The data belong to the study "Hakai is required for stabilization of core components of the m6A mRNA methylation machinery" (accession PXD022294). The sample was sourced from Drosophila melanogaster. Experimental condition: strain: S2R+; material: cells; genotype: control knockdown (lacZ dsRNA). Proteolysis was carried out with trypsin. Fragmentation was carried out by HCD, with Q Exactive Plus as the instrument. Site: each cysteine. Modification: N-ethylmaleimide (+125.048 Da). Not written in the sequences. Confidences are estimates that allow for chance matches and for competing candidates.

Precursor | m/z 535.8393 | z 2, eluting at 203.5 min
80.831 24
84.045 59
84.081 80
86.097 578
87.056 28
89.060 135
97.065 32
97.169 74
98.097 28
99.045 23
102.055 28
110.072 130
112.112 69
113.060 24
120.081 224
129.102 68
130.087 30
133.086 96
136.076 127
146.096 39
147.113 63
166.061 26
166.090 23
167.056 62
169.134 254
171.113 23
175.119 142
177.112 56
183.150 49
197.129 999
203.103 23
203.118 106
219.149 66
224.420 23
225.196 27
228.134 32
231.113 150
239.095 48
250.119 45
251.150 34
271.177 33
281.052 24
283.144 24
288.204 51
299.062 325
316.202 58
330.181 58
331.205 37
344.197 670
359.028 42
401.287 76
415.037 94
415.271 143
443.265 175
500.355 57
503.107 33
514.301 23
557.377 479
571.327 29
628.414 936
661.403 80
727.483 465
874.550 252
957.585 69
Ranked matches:
#1 (+26.02)-LGFVAGVILR (80%)
Assigned peaks: 175.119 [y1 +R], 288.204 [y2 +L], 401.287 [y3 +I], 500.355 [y4 +V], 557.377 [y5 +G], 628.414 [y6 +A], 727.483 [y7 +V], 874.550 [y8 +F], 197.129 [b2 +(+26.02)-LG], 344.197 [b3 +F], 443.265 [b4 +V], 514.301 [b5 +A], 571.327 [b6 +G], 271.177 [y2-NH3], 112.112 [a1], 169.134 [a2], 316.202 [a3], 415.271 [a4], 171.113 [internal VA], 228.134 [internal VAG], 86.097 [immonium L/I], 120.081 [immonium F]